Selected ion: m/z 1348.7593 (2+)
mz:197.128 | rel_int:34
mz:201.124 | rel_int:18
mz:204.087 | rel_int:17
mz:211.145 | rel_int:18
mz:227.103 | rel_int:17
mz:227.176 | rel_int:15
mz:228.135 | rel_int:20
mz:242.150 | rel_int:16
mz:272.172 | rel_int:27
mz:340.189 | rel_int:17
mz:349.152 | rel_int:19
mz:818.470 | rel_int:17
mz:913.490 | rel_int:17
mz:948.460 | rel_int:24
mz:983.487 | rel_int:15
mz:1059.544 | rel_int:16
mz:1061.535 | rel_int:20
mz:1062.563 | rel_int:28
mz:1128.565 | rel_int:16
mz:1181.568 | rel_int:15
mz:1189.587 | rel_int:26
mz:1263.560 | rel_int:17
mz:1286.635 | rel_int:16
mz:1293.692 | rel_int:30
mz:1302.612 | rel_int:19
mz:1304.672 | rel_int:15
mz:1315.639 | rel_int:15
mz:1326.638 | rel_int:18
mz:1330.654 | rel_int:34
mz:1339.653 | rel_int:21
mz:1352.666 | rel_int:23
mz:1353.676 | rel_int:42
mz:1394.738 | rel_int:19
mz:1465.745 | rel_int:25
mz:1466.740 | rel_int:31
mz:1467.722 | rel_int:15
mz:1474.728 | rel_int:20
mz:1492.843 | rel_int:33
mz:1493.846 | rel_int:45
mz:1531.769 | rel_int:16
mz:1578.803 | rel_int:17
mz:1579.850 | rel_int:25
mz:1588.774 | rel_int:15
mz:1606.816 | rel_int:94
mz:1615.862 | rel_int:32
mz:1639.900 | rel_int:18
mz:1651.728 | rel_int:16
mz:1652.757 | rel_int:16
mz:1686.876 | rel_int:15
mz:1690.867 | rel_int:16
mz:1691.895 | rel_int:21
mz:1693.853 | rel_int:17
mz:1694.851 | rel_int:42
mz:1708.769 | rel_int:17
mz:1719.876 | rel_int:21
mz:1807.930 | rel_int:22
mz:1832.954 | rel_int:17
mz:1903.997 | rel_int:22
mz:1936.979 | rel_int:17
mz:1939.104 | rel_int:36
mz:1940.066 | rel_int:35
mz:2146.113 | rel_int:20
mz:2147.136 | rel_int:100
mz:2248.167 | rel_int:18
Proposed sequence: ELVQPLLALLPDTPGPEPELWLQK
Confidence: very likely, 90%
Modifications: none
Calculated monoisotopic mass: 2695.4837 Da
Precursor error: +7.6 ppm
Intensity explained: 14%
Bonds covered: 6 of 23
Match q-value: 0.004
Protein's organism: Homo sapiens
Measured neutral mass: 2695.504 Da
Peak labels: 1293.692 y11; 1394.738 y12; 1606.816 y14; 1719.876 y15; 1832.954 y16; 1903.997 y17; 1588.774 y14-H2O

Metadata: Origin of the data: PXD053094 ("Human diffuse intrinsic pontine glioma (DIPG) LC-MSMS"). Derived from Homo sapiens. The sample: material: anti-Flag immunoprecipitate from whole-cell lysate; extract: Flag affinity pull-down, SDS-PAGE gel bands. Proteins were digested with trypsin. Tandem mass spectra were obtained on Q Exactive HF by means of HCD fragmentation.